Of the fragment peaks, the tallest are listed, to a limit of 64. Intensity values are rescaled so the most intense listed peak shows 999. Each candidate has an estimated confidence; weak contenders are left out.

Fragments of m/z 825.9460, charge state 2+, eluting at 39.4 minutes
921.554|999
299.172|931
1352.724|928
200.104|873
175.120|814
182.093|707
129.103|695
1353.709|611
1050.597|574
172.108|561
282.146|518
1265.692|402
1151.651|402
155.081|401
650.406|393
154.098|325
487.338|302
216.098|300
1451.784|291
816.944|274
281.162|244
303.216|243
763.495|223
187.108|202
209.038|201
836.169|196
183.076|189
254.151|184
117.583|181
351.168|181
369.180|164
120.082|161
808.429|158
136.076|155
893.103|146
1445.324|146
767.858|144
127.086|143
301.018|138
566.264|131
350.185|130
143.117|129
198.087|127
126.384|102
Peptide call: QAVSNTEGTIYAIKR (secure, 99%)
Elemental formula: C71H119N21O24 | Calculated mass: 1649.8737 Da | Precursor mass error: +2.3 ppm | Explained intensity: 71% | Backbone bonds with an ion: 11 of 14 | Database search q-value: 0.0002 | Organism: Kuenenia stuttgartiensis | Observed mass: 1649.877 Da | Stretches of unproven order: Q1-A2, G8-T9, A12-I13
Matched peaks: 136.076 -> immonium Y | 172.108 -> a2+ | 175.120 -> y1+ | 182.093 -> b2-H2O+ | 183.076 -> b2-NH3+ | 187.108 -> internal VS | 198.087 -> internal NT-H2O | 200.104 -> b2+ | 216.098 -> internal NT | 281.162 -> b3-H2O+ | 282.146 -> b3-NH3+ | 299.172 -> b3+ | 303.216 -> y2+ | 369.180 -> b4-NH3+ | 487.338 -> y4+ | 650.406 -> y5+ | 763.495 -> y6+ | 816.944 -> precursor-H2O++ | 921.554 -> y8+ | 1050.597 -> y9+ | 1151.651 -> y10+ | 1265.692 -> y11+ | 1352.724 -> y12+ | 1451.784 -> y13+

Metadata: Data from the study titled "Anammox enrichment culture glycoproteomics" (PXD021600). The study covers Candidatus Kuenenia stuttgartensis and Candidatus Brocadia sapporoensis. Enzyme: trypsin. Fragmentation was carried out by HCD, with Q Exactive as the instrument.